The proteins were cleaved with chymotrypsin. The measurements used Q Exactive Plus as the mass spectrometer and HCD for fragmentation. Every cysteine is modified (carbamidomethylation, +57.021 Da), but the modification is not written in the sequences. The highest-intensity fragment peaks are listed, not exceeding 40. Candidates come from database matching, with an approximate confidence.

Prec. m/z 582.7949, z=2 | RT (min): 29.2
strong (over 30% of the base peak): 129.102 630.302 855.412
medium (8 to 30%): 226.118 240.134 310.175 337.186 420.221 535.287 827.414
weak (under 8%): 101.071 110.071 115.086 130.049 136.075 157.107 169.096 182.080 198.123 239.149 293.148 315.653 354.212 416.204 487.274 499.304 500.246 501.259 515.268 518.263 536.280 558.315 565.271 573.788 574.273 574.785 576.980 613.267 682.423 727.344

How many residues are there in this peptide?
9 amino acid residues.

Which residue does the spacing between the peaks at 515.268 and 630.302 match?
Delta = 115.034; match: aspartate (D) (residue mass 115.027).

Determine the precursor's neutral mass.
It is 1163.575 Da, since (m/z − 1.00728) × 2 gives that value.

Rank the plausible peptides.
RMQVDPQKY
Match probability: 0.99

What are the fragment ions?
630.302 = b5 | 855.412 = b7 | 310.175 = y2 | 535.287 = y4 | 226.118 = int. PQ | 420.221 = y3-H2O | 827.414 = a7 | 574.273 = precursor-NH3++ | 354.212 = int. PQK | 727.344 = b6 | 136.075 = Imm-Y | 515.268 = b4 | 613.267 = b5-NH3 | 198.123 = int. PQ-CO | 573.788 = precursor-H2O++ | 101.071 = Imm-Q | 315.653 = b5++ | 416.204 = b3 | 293.148 = y2-NH3 | 518.263 = y4-NH3 | 182.080 = y1

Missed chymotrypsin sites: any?
None were missed.

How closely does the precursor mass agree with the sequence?
Theoretical m/z = 582.7951, thus error = -0.4 ppm.

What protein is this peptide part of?
Solute carrier family 25 member 3 (SLC25A3, Q00325), residues 92 to 100.

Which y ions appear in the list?
y1, y2 and y4.